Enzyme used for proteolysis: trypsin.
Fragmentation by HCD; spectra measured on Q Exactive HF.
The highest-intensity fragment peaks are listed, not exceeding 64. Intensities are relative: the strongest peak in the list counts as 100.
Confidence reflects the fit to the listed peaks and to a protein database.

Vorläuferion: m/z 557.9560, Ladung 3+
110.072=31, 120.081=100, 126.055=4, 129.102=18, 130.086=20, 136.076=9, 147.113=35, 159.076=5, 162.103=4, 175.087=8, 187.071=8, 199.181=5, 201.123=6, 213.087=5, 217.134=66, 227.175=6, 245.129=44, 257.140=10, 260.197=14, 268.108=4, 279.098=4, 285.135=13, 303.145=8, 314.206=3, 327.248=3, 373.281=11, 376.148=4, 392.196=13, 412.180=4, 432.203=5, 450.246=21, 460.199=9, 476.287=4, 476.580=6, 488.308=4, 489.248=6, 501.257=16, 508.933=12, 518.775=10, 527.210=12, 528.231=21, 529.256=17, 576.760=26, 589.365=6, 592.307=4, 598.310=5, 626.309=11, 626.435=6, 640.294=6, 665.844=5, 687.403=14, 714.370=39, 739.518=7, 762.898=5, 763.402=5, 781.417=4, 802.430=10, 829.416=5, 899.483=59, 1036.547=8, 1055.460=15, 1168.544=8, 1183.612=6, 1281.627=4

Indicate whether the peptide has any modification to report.
Modifications to report: none.

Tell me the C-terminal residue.
It is lysine (K).

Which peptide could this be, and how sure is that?
FPPFFHPDAQDLLK
How sure: 99%
Runners-up: nothing close

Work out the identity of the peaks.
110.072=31 immonium H, 120.081=100 immonium F, 126.055=4 none, 129.102=18 y1-18, 130.086=20 y1-17, 136.076=9 none, 147.113=35 y1, 159.076=5 int DA-28, 162.103=4 none, 175.087=8 none, 187.071=8 int DA, 199.181=5 int LL-28, 201.123=6 none, 213.087=5 int PD, 217.134=66 a2, 227.175=6 int LL, 245.129=44 b2, 257.140=10 int FH-28, 260.197=14 y2, 268.108=4 none, 279.098=4 none, 285.135=13 int FH, 303.145=8 none, 314.206=3 none, 327.248=3 none, 373.281=11 y3, 376.148=4 none, 392.196=13 int PFF, 412.180=4 int PDAQ, 432.203=5 int FFH, 450.246=21 y8^2+, 460.199=9 none, 476.287=4 none, 476.580=6 y12^3+, 488.308=4 y4, 489.248=6 b4, 501.257=16 none, 508.933=12 y13^3+, 518.775=10 y9^2+, 527.210=12 int PDAQD, 528.231=21 none, 529.256=17 int PFFH, 576.760=26 none, 589.365=6 none, 592.307=4 y10^2+, 598.310=5 none, 626.309=11 int PPFFH, 626.435=6 none, 640.294=6 int PDAQDL, 665.844=5 y11^2+, 687.403=14 y6, 714.370=39 y12^2+, 739.518=7 none, 762.898=5 y13^2+, 763.402=5 y13^2+ M+1, 781.417=4 none, 802.430=10 y7, 829.416=5 none, 899.483=59 y8, 1036.547=8 y9, 1055.460=15 none, 1168.544=8 none, 1183.612=6 y10, 1281.627=4 none